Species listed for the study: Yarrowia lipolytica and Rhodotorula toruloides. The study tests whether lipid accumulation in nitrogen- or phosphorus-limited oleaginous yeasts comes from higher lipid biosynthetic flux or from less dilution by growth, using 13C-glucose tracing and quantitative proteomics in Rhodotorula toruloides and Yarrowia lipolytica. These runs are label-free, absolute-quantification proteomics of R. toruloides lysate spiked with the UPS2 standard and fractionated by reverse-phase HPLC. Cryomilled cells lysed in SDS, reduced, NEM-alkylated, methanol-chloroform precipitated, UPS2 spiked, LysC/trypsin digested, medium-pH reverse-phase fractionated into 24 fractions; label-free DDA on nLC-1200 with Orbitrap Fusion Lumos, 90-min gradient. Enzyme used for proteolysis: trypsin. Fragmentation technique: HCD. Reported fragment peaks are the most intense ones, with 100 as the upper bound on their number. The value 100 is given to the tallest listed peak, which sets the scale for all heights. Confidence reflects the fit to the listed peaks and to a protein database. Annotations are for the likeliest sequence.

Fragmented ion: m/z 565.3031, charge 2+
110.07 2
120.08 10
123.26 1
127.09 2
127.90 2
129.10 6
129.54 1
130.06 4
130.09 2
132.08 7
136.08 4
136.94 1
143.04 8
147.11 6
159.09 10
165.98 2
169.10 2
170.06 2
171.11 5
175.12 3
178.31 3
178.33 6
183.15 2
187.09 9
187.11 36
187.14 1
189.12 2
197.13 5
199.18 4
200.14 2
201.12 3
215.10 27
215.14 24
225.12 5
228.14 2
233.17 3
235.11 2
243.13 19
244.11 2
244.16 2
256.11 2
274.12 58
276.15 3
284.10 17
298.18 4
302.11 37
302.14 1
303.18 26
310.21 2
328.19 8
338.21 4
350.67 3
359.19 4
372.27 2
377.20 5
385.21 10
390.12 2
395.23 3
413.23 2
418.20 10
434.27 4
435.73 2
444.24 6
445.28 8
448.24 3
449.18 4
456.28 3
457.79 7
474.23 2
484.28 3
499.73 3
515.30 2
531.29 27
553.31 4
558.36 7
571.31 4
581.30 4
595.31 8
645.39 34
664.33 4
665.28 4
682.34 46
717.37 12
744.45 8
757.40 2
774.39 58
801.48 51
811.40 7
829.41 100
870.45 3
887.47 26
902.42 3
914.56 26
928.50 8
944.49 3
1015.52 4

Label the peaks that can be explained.
- immonium W, 159.09
- y1, 175.12
- a2, 215.14
- b2-H2O, 225.12
- b2, 243.13
- y2, 303.18
- b3-H2O, 338.21
- y5-NH3++, 350.67
- y5++, 359.19
- b4-H2O, 395.23
- b4, 413.23
- y3, 418.20
- y7++, 444.24
- y4, 531.29
- b5-H2O, 581.30
- y5, 717.37
- y6, 774.39
- y7-NH3, 870.45
- y7, 887.47

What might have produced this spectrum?
ELLGWLDQR
Reliability: very strong, 99%
Probably co-isolated: DWFSFATEK [z=2] - y1 147.11, y2 276.15, b2 302.11, y3 377.20, y4 448.24, b3 449.18, y5 595.31, y6 682.34, y7 829.41